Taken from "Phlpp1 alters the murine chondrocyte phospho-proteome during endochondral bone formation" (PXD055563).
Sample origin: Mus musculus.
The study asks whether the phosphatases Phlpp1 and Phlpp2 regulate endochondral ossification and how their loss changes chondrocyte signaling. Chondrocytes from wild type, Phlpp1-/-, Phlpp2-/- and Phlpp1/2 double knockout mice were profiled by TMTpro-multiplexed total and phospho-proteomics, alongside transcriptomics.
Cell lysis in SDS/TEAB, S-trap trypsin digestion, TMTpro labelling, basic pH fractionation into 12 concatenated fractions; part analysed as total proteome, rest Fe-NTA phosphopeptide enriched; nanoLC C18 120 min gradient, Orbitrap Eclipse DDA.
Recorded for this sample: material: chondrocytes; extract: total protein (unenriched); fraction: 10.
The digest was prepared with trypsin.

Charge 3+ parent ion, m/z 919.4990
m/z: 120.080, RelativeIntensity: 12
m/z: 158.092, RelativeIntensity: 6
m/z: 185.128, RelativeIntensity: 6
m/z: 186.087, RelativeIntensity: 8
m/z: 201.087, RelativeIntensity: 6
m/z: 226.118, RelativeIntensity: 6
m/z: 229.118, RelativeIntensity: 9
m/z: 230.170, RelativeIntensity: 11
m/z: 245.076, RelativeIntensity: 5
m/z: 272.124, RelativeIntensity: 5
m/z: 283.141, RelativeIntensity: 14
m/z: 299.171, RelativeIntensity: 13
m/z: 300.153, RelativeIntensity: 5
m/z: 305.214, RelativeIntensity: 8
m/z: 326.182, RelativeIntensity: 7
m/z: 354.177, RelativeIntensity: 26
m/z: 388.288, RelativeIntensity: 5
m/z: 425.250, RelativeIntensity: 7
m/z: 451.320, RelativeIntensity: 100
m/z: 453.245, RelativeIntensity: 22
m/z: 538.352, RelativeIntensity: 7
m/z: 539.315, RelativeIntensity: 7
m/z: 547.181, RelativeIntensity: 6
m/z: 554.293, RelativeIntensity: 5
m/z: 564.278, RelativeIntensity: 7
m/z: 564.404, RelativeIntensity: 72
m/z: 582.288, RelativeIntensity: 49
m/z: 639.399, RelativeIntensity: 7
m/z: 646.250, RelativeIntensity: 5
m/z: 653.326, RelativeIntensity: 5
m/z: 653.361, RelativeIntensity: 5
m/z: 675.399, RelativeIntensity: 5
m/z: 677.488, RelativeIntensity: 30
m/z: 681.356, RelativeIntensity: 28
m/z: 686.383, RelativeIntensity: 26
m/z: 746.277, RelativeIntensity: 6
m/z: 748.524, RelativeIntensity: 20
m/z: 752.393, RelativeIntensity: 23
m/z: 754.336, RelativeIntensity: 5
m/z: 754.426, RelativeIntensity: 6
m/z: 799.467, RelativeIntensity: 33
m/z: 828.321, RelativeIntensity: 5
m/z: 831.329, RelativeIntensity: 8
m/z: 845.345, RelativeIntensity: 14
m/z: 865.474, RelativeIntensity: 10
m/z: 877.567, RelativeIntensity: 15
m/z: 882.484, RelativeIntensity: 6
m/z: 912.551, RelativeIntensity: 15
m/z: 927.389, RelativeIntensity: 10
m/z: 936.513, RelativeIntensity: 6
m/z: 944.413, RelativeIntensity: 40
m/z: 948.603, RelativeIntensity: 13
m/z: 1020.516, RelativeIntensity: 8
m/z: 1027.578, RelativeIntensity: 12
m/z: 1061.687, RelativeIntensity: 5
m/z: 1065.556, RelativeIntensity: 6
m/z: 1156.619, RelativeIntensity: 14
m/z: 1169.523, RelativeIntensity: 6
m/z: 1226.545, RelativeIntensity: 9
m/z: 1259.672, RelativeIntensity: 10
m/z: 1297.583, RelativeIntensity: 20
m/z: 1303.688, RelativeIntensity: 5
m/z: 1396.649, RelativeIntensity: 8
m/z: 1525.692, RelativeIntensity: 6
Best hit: NAIDDGC(+57.02)VVPGAGAVEVALAEALIK(+304.21) (confidence 0.99)
PTMs: carbamidomethylation on C7 and a TMTpro tag on K25 | Calculated monoisotopic mass: 2755.4751 Da | Error: +0.0 ppm | Matched intensity: 58% | Protein: T-complex protein 1 subunit zeta (Cct6a, P80317) | Residues: 400-424 | Neutral mass: 2755.475 Da | Order taken from the database: N1-A2, D4-C7, P10-A12, V17-A18
Ions assigned: 451.320 is y1 | 564.404 is y2 | 944.413 is b9 | 677.488 is y3 | 354.177 is internal PGAGA | 453.245 is internal PGAGAV | 1297.583 is b14 | 748.524 is y4 | 877.567 is y5 | 845.345 is b8 | 283.141 is internal PGAG | 948.603 is y6 | 299.171 is b3 | 927.389 is b9-NH3 | 1226.545 is b13 | 229.118 is internal ID | 305.214 is intact tag | 1396.649 is b15 | 186.087 is b2 | 1169.523 is b12 | 1525.692 is b16 | 185.128 is internal AI | 201.087 is internal AE | 746.277 is b7 | 158.092 is a2 | 226.118 is internal PGA | 272.124 is internal AEA | 1061.687 is y7 | 828.321 is b8-NH3 | 300.153 is internal AID